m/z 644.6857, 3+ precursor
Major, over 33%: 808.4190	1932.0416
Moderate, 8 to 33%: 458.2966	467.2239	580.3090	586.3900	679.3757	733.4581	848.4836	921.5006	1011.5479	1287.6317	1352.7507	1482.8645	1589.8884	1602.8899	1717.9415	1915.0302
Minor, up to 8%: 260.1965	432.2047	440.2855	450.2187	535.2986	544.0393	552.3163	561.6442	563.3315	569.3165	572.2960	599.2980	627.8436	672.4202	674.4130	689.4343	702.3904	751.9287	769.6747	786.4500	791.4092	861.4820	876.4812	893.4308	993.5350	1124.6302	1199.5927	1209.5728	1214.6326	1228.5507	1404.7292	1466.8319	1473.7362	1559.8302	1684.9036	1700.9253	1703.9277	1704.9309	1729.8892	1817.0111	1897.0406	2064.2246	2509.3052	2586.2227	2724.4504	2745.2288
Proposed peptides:
1. DLTHLVEIYDFKPTLK: confident, 99%
Mods: none
Theoretical neutral mass: 1931.0404 Da
Mass error: -2.7 ppm
Intensity explained: 67%
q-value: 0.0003
Protein's organism: Mus musculus
Measured neutral mass: 1931.035 Da
Ion assignments:
ion	m/z
y2+	260.1965
y4+	458.2966
y5+	586.3900
y6+	733.4581
y7+	848.4836
y8+	1011.5479
y9+	1124.6302
y11+	1352.7507
y13+	1602.8899
y14+	1703.9277
y15+	1817.0111
b4+	467.2239
b5+	580.3090
b6+	679.3757
b7+	808.4190
b8+	921.5006
b10+	1199.5927
y4-H2O+	440.2855
y8-H2O+	993.5350
a5+	552.3163
precursor+	1932.0416
y14+ isotope	1704.9309

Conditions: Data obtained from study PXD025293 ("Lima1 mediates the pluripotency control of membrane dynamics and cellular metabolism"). Organism: Mus musculus. The sample: treatment: proximity-dependent biotinylation of Lima1 interactors; extract: anti-biotin antibody enrichment of biotinylated peptides. Digestion was done with trypsin. Note that the instrument was timsTOF Pro. Note that fragments of known charge are reported as if singly charged.